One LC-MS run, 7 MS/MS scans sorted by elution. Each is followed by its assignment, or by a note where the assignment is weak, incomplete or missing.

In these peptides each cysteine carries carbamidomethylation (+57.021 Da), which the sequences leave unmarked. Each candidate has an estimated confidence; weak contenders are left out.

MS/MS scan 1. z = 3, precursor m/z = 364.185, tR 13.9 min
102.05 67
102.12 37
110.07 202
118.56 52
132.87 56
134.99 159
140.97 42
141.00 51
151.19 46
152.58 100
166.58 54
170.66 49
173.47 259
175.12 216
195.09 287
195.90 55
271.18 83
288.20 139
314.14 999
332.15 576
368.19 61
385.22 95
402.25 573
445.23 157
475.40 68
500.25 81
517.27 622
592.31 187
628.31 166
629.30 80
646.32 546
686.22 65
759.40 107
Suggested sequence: HGHIEN(deam)NLR
Confidence: 95%
Explained intensity: 80%; Bond coverage: 7 of 8; Taxon: Schizosaccharomyces japonicus
Labelled peaks:
  175.12 y1
  288.20 y2
  402.25 y3
  517.27 y4
  646.32 y5
  759.40 y6
  195.09 b2
  332.15 b3
  166.58 b3++
  445.23 b4
  271.18 y2-NH3
  385.22 y3-NH3
  500.25 y4-NH3
  628.31 y5-H2O
  629.30 y5-NH3
  314.14 b3-H2O
  102.05 Imm-E
  110.07 Imm-H

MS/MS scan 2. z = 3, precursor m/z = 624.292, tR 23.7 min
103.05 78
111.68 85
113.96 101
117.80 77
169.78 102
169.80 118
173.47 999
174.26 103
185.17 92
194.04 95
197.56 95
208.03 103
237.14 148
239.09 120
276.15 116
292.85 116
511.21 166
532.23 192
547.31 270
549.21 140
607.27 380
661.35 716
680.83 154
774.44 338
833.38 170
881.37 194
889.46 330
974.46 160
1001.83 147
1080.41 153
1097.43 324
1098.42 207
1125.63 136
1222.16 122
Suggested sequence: NCVHPSADTDLNTAVEK
Confidence: 90%
Explained intensity: 45%; Bond coverage: 7 of 16; Taxon: Schizosaccharomyces japonicus
Labelled peaks:
  276.15 y2
  547.31 y5
  661.35 y6
  774.44 y7
  889.46 y8
  680.83 y13++
  511.21 b4
  881.37 b8
  1097.43 b10
  549.21 b10++
  1080.41 b10-NH3
  237.14 internal VH

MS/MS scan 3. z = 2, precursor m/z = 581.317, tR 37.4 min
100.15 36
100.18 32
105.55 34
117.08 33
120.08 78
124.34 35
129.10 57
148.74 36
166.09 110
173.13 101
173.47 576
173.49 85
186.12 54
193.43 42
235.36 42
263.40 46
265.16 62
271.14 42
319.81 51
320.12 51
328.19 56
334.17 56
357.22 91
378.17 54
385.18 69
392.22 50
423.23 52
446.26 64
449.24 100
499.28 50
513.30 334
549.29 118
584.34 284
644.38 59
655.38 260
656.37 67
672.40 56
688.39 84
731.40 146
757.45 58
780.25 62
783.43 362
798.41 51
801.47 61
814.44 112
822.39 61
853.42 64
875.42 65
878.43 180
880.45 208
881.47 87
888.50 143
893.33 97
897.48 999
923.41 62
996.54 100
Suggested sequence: KDIGVAAQNVF
Confidence: 99%
Explained intensity: 49%; Bond coverage: 7 of 10; Taxon: Schizosaccharomyces japonicus
Labelled peaks:
  166.09 y1
  265.16 y2
  357.22 b3
  513.30 b5
  584.34 b6
  655.38 b7
  328.19 b7++
  783.43 b8
  392.22 b8++
  897.48 b9
  449.24 b9++
  996.54 b10
  880.45 b9-NH3
  385.18 internal AAQN
  120.08 Imm-F

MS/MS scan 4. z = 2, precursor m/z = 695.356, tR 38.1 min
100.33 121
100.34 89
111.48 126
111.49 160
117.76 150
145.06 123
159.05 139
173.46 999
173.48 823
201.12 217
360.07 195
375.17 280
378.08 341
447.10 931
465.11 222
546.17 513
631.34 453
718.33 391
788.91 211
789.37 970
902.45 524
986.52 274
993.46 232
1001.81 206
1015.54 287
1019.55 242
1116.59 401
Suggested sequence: ICTLIAN(deam)ADIER
Confidence: 75%
Labelled peaks:
  718.33 y6
  789.37 y7
  902.45 y8
  1015.54 y9
  1116.59 y10
  375.17 b3

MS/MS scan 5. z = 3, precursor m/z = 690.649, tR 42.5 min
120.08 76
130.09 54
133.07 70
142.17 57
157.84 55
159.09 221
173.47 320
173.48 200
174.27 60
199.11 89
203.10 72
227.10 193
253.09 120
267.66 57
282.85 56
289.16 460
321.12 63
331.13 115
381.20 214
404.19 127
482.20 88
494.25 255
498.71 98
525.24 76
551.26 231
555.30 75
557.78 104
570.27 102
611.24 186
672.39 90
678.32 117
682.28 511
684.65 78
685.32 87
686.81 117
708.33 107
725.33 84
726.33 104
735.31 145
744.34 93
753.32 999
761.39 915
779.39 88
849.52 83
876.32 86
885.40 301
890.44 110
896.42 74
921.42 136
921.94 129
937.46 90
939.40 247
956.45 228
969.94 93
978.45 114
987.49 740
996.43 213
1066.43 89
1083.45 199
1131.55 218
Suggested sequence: DHASAEAAWGSPEPIFN(deam)NR
Confidence: 95%
Explained intensity: 62%; Bond coverage: 13 of 18; Taxon: Schizosaccharomyces japonicus
Labelled peaks:
  289.16 y2
  404.19 y3
  551.26 y4
  761.39 y6
  381.20 y6++
  890.44 y7
  987.49 y8
  494.25 y8++
  1131.55 y10
  253.09 b2
  482.20 b5
  611.24 b6
  682.28 b7
  753.32 b8
  939.40 b9
  498.71 b10++
  1083.45 b11
  735.31 b8-H2O
  725.33 a8
  199.11 internal PE-CO
  227.10 internal PE
  120.08 Imm-F
  159.09 Imm-W

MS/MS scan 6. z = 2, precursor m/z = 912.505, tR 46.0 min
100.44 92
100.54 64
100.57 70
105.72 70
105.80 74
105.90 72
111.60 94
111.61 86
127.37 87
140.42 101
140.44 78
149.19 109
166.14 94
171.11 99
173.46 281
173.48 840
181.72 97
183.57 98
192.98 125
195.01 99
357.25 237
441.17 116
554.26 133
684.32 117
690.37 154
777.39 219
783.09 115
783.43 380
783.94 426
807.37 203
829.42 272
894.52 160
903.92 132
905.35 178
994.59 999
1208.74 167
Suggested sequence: KEPEMTIPLEQVAPLK via the M+1 peak
Confidence: 75%
Labelled peaks:
  357.25 y3
  994.59 y9
  1208.74 y11
  783.43 y14++
  829.42 b7
  783.94 y14++ 13C

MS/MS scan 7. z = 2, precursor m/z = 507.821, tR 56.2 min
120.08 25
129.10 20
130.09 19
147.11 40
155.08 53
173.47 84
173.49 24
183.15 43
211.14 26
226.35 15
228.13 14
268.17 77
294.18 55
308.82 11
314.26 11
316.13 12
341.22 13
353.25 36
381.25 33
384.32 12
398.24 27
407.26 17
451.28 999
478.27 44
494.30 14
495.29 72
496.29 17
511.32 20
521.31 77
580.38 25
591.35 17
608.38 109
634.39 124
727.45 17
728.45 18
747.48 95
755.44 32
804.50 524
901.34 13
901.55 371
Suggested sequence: LPGIIFNLK
Confidence: 70%
Labelled peaks:
  147.11 y1
  521.31 y4
  634.39 y5
  747.48 y6
  804.50 y7
  901.55 y8
  451.28 y8++
  211.14 b2
  268.17 b3
  381.25 b4
  755.44 b7
  129.10 y1-H2O
  130.09 y1-NH3
  183.15 a2
  353.25 a4
  727.45 a7
  155.08 internal PG
  228.13 internal NL
  120.08 Imm-F

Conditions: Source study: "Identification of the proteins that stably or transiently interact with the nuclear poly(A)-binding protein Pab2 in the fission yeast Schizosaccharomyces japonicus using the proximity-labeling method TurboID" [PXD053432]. Sample origin: Schizosaccharomyces japonicus. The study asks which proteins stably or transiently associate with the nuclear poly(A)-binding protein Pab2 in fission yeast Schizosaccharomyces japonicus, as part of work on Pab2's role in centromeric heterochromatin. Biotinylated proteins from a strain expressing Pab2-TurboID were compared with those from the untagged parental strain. Experimental condition: material: vegetative cells; genotype: Pab2-TurboID fusion; treatment: bait: Pab2-TurboID proximity labeling; extract: streptavidin enrichment of biotinylated proteins. The protein sample was treated with trypsin for digestion. MS/MS on Orbitrap Fusion, fragmentation by HCD.